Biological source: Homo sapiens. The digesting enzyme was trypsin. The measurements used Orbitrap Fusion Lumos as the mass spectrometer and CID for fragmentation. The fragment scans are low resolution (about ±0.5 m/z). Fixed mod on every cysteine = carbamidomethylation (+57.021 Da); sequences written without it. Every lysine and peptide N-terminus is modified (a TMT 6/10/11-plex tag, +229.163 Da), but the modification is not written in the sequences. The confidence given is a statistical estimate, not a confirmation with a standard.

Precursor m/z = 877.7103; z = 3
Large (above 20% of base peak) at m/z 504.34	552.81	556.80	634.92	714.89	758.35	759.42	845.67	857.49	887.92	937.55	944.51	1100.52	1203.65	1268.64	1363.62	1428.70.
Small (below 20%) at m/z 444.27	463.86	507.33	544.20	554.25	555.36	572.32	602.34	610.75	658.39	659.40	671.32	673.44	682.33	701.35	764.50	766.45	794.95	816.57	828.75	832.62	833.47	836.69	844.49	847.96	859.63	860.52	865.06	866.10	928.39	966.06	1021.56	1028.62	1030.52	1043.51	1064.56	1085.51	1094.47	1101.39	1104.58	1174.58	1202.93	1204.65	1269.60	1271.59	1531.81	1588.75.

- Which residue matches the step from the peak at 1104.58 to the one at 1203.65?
  The gap comes to 99.07. The residue that fits is valine (V), residue mass 99.07.

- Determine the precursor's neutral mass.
  2630.109 Da; that is (m/z − 1.00728) times 3.

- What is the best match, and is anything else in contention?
  CNPGTGQCVCPAGWVGEQCQH
Reliability: very high

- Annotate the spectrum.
  444.27 → y3
504.34 → b2
552.81 → b8^2
554.25 → y4-H2O
555.36 → y4-NH3
572.32 → y4
634.92 → y11^2
658.39 → b4
673.44 → b10-H2O^2
682.33 → b10^2
701.35 → y5
714.89 → y12^2
758.35 → y6
764.50 → y13^2
766.45 → b12^2
794.95 → b13^2
816.57 → b6
844.49 → y14^2
857.49 → y7
887.92 → b14^2
944.51 → b7
966.06 → b16^2
1021.56 → b17-H2O^2
1030.52 → b17^2
1043.51 → y8
1064.56 → y19^2
1085.51 → b18-H2O^2
1094.47 → b18^2
1100.52 → y9
1101.39 → y9 iso1
1104.58 → b8
1174.58 → b19^2
1203.65 → b9
1204.65 → b9 iso1
1268.64 → y11
1269.60 → y11 iso1
1363.62 → b10
1428.70 → y12
1531.81 → b12
1588.75 → b13

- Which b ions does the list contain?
  b2, b4, b6, b7, b8, b9, b10, b12, b13, b14, b16, b17, b18 and b19.